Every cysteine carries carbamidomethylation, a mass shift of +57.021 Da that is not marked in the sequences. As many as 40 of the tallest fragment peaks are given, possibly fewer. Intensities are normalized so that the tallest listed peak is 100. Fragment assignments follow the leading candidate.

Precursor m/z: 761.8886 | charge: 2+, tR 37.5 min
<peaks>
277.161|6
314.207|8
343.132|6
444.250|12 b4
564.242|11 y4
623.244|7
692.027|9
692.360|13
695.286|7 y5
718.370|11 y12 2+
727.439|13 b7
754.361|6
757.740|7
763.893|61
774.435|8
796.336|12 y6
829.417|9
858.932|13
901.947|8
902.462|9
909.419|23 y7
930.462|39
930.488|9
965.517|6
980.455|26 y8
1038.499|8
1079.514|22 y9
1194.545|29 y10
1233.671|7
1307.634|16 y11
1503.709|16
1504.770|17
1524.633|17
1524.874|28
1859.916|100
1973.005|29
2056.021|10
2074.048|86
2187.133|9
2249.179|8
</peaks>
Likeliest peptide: SKIDVALTMEQCK [almost certain]
Molecular formula: C63H111N17O22S2 | Mass error: +6.3 ppm | Explained intensity: 24% | Bond coverage: 9 of 12 | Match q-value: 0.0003 | Protein match: Acetyl-coenzyme A synthetase (EDS130_LOCUS8140, A0A814HC23) | Residues: 213-225

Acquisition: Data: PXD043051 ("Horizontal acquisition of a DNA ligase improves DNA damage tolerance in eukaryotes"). The sample under study is from Adineta vaga. Sample conditions: material: whole animal soluble protein extract. The digestion used trypsin. MS instrument: timsTOF Pro.